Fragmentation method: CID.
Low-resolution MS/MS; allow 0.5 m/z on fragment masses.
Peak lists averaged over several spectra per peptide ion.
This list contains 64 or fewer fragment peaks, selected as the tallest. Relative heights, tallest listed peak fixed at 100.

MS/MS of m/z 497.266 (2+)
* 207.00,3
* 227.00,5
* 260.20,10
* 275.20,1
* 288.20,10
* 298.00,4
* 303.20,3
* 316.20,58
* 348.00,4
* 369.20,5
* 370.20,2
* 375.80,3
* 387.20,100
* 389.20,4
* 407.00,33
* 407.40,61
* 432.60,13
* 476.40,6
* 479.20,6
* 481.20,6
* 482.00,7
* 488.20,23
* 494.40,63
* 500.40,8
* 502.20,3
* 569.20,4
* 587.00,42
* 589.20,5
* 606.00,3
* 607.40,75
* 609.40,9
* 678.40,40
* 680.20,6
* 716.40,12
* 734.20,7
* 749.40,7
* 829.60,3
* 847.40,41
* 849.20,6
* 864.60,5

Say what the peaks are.
227.00: b(2)-H2O+, 260.20: y(2)+, 288.20: a(3)+, 298.00: b(3)-H2O+, 316.20: b(3)+, 369.20: b(4)-H2O+, 370.20: b(4)-H2O+ iso1, 387.20: b(4)+, 389.20: y(3)-H2O+, 407.40: y(3)+, 432.60: y(8)++, 476.40: y(4)-H2O+, 488.20: precursor-H2O++, 494.40: y(4)+, 500.40: b(5)+, 569.20: b(6)-H2O+, 607.40: y(5)+, 678.40: y(6)+, 716.40: b(7)-H2O+, 734.20: b(7)+, 749.40: y(7)+, 829.60: b(8)-H2O+, 847.40: b(8)+, 864.60: y(8)+

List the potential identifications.
[Acetyl]-SDAAISFLK 99%